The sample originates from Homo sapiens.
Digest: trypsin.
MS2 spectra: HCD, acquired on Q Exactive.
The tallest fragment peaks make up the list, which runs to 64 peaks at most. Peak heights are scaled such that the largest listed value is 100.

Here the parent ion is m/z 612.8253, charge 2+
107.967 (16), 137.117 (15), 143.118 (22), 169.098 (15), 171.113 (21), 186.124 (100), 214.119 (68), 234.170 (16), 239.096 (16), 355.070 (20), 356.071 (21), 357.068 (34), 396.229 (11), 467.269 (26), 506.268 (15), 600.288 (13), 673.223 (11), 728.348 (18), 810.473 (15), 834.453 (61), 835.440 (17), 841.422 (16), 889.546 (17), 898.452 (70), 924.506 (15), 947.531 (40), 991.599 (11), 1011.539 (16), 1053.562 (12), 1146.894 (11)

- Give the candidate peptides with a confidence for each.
  NVIGLQM[Oxidation]GTNR[Label:13C(6)]
Confidence in the match: confident

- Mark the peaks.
  143.118 is internal-IG-CO, 171.113 is internal-IG, 186.124 is a2, 214.119 is b2, 396.229 is y3, 506.268 is y9++, 600.288 is y5, 728.348 is y6, 834.453 is y8-CH4SO, 841.422 is y7, 898.452 is y8, 947.531 is y9-CH4SO, 1011.539 is y9